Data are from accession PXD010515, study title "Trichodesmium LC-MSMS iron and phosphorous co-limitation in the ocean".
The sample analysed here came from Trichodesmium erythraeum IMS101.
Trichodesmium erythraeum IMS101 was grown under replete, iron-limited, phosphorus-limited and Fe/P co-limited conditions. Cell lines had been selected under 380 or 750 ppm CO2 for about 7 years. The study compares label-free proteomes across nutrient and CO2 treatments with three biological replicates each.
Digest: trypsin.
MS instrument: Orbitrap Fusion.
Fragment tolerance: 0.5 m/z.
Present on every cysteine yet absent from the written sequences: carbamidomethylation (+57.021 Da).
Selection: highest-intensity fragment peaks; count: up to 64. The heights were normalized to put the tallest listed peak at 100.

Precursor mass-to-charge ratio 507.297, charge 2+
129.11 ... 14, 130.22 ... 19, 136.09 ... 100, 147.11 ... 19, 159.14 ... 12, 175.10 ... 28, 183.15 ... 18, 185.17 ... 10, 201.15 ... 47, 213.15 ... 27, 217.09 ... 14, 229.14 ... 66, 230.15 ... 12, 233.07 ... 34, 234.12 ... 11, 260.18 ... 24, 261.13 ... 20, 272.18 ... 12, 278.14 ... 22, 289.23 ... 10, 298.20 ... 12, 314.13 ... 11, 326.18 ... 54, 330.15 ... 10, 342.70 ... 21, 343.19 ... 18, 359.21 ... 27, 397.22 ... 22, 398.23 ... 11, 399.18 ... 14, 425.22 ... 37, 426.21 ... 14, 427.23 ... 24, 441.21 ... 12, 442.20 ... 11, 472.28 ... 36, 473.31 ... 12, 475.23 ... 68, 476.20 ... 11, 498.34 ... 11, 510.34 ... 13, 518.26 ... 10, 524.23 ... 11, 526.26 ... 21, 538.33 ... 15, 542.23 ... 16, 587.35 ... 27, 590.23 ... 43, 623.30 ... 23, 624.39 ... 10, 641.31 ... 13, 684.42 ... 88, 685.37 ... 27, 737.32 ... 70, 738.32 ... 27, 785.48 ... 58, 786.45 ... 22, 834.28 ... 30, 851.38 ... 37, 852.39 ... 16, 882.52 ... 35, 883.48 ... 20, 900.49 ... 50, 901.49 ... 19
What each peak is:
147.11,y1
260.18,y2
359.21,y3
472.28,y4
587.35,y5
684.42,y6
342.70,y6^2+
785.48,y7
900.49,y8
229.14,b2
330.15,b3
427.23,b4
542.23,b5
129.11,y1-H2O
524.23,b5-H2O
201.15,a2
498.34,p-H2O^2+
473.31,y4 iso1
685.37,y6 iso1
786.45,y7 iso1
901.49,y8 iso1
Best match: IDTPDIVLK
Probability: 99%
Runners-up: none
Mods: none
Elemental formula: C46H80N10O15
Monoisotopic mass: 1012.5805 Da
Matched intensity: 38%
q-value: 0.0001
Protein: Transglutaminase-like (Tery_1534, Q115K9)
Residues: 421-429
Observed mass: 1012.579 Da